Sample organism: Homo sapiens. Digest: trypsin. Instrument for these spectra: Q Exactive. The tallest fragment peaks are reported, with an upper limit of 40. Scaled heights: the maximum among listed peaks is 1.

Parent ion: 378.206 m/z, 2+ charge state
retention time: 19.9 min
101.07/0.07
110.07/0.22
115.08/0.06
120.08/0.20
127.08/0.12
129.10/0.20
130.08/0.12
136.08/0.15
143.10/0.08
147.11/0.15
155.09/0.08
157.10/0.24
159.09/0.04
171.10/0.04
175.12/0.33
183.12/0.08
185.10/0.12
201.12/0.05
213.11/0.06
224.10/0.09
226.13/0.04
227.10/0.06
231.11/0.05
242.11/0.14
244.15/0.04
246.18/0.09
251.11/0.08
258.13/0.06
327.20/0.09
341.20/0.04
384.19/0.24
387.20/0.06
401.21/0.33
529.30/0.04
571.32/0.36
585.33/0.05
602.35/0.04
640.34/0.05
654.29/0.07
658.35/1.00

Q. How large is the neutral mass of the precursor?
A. Result 754.397 Da; calc: (m/z − 1.00728) × 2.

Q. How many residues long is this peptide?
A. The peptide has 7 residues.

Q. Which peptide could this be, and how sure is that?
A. PSGIPER (confidence 98%)

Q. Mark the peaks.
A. 157.10 is a2; 175.12 is y1; 224.10 is b3-H2O; 227.10 is int PE; 242.11 is b3; 384.19 is y3-NH3; 401.21 is y3; 571.32 is y5; 640.34 is y6-H2O; 658.35 is y6

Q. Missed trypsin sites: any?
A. None were missed.